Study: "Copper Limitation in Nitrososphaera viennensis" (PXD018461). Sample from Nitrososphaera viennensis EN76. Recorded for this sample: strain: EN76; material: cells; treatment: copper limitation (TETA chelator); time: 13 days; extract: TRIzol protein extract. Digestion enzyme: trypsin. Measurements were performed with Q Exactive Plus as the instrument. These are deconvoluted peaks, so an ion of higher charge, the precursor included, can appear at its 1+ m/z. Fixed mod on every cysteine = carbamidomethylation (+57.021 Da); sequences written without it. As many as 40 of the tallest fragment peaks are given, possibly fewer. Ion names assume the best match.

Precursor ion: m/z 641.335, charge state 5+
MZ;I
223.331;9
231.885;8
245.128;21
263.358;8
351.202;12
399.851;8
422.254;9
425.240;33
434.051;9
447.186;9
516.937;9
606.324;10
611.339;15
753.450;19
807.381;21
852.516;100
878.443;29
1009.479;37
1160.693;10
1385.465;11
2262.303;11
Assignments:
351.202,y3
878.443,y8
1009.479,y9
753.450,b7
852.516,b8
245.128,internal-PF
422.254,internal-VKGH
425.240,internal-PVID
447.186,internal-PFSD
611.339,internal-PVIDSV
Possible sequences:
1. IKPVIDSVLPFSDMVKGHVMMAEAQQFGK (0.60)
2. none of these (0.40)